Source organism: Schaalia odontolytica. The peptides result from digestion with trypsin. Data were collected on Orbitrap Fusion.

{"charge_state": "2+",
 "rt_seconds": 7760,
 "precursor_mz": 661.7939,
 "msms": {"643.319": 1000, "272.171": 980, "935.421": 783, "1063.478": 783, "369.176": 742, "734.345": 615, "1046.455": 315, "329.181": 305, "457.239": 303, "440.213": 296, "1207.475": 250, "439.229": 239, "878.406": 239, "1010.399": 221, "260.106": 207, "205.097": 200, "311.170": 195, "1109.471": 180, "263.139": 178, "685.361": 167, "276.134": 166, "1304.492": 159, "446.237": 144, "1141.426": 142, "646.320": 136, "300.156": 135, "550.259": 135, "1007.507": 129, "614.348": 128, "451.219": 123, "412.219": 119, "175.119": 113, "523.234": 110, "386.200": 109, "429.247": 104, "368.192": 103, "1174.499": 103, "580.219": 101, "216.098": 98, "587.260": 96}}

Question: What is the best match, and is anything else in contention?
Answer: MQQGGSPSPYDR - 0.99

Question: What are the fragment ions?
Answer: 175.119 is y1 | 550.259 is y4 | 734.345 is y6 | 878.406 is y8 | 935.421 is y9 | 1063.478 is y10 | 260.106 is b2 | 1046.455 is y10-NH3 | 523.234 is y10-H2O++ | 369.176 is internal-SPSP

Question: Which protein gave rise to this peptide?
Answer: 6-phosphofructokinase (FOC40_03490, A0A857A5N0), residues 652 to 663; the same sequence is also encoded elsewhere (other genes: 3).

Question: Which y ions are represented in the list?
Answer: y1, y4, y6, y8, y9 and y10.

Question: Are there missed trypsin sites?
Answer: None.